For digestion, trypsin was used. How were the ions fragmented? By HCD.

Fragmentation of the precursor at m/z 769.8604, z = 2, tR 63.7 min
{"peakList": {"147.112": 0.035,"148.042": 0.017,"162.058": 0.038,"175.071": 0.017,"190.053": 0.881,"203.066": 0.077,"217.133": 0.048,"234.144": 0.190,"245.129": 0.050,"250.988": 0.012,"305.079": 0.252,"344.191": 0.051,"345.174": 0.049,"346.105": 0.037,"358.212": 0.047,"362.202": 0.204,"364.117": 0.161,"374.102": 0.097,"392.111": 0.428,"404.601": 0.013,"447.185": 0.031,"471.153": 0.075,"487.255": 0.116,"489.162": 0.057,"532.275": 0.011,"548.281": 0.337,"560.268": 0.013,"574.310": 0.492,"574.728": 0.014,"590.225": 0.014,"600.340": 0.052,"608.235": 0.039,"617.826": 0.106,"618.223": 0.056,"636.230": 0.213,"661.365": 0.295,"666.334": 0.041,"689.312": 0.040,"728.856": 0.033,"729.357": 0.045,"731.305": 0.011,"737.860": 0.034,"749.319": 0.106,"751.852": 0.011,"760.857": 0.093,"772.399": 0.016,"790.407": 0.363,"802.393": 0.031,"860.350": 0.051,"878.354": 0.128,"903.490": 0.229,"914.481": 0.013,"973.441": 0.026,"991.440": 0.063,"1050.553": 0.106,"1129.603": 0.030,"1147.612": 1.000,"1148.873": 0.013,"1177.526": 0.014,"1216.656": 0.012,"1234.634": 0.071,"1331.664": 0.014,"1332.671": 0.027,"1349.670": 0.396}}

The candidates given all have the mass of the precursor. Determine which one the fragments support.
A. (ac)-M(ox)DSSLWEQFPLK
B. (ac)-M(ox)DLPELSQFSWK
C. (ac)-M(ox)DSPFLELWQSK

Select C ((ac)-M(ox)DSPFLELWQSK). The number of matched b and y ions is 9 for A, 6 for B and 22 for C.

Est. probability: 0.99
Peak assignments: y1 147.112, a1 162.058, internal DS-CO 175.071, b1 190.053, internal DS 203.066, internal PF-CO 217.133, y2 234.144, internal PF 245.129, b2 305.079, y3-H2O 344.191, y3-NH3 345.174, internal PFL 358.212, y3 362.202, a3 364.117, b3-H2O 374.102, b3 392.111, internal DSPF 447.185, b4-H2O 471.153, internal PFLE 487.255, b4 489.162, y4 548.281, y9^2 574.310, internal PFLEL 600.340, a5 608.235, y10^2 617.826, b5-H2O 618.223, b5 636.230, y5 661.365, y11-H2O^2 666.334, b6-H2O 731.305, p-CH4SO^2 737.860, b6 749.319, p-H2O^2 760.857, y6-H2O 772.399, y6 790.407, b7-H2O 860.350, b7 878.354, y7 903.490, b8 991.440, y8 1050.553, y9-H2O 1129.603, y9 1147.612, b9 1177.526, y10 1234.634, y11-H2O 1331.664, y11 1349.670